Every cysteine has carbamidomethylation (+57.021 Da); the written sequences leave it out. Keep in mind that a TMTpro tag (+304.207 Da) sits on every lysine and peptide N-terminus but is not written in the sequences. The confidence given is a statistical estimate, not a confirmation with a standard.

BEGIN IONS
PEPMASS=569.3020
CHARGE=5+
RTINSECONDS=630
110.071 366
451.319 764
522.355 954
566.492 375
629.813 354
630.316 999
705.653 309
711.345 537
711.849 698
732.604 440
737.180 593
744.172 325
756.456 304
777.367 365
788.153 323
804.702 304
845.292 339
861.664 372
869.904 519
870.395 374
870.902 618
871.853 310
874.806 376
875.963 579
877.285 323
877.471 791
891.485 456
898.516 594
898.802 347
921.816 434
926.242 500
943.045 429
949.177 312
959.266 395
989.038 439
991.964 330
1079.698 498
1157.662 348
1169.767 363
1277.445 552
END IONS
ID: GATELTHEDYMEGILEVQAK (prob. 90%)
PTMs: only the fixed ones
Chemical formula: C112[13C]14H202N26[15N]4O41S
Calculated mass: 2841.4716 Da
Precursor mass error: +0.7 ppm
Backbone bonds with an ion: 5 of 19
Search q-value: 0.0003
Protein match: 26S proteasome regulatory subunit 6A (PSMC3, P17980)
Protein's organism: Homo sapiens
Observed mass: 2841.474 Da
Residues the ladder does not order: G1-D9, M11-G13, I14-Q18
Labelled peaks: 110.071 imm(H); 451.319 y1; 522.355 y2; 629.813 b9^2; 711.345 b10^2; 711.849 b10^2 M+1; 869.904 b13^2

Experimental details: The sample under study is from Homo sapiens. Sample details: run type: fraction series; material: spinal cord tissue; extract: high-pH reversed-phase peptide fraction; fraction: 62. The digesting enzyme was trypsin. The fragmentation method was HCD, and the measurements were made on Orbitrap Astral.